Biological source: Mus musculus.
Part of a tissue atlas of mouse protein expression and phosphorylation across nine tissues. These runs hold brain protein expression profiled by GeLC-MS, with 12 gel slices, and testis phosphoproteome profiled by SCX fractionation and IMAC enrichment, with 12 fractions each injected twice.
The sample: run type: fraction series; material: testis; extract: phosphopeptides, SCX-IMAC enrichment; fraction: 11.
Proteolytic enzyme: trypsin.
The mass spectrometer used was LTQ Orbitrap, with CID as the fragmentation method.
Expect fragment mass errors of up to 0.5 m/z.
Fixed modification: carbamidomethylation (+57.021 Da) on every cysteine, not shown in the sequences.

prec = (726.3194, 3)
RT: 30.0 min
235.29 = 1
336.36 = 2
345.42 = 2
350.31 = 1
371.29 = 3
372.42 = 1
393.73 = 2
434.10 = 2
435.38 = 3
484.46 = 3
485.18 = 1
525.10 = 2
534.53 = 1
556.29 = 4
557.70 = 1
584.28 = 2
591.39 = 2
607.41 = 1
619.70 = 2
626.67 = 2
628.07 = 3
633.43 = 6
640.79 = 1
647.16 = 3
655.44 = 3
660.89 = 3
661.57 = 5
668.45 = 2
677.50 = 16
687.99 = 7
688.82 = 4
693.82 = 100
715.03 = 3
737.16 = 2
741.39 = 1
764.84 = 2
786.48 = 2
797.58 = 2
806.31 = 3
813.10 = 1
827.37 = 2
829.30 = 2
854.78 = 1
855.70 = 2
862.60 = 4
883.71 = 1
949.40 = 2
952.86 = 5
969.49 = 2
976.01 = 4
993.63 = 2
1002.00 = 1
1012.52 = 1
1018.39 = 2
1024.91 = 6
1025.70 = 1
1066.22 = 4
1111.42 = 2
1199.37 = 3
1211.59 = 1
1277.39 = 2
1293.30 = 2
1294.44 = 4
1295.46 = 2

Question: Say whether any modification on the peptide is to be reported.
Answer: Yes, phosphorylation on T12 and phosphorylation on T15.

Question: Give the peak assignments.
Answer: {"y6++": 393.73, "b10++": 556.29, "b12-H3PO4++": 647.16, "y17-H2O+++": 677.50, "precursor-H3PO4+++": 693.82, "b17-H3PO4++": 952.86, "y17-H3PO4++": 976.01, "y17++": 1024.91, "y8": 1066.22, "b12-H3PO4": 1293.30}

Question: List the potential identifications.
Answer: KNNPDEEANVVT[Phospho]PHT[Phospho]PVR
Estimated confidence: secure, 99%

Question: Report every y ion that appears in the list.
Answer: y6, y8 and y17.

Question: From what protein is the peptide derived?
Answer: Retinoblastoma-associated protein (Rb1, P13405), residues 353 to 370.

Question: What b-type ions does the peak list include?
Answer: b10.

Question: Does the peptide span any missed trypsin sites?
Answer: Yes, 1; the enzyme did not cut after K1.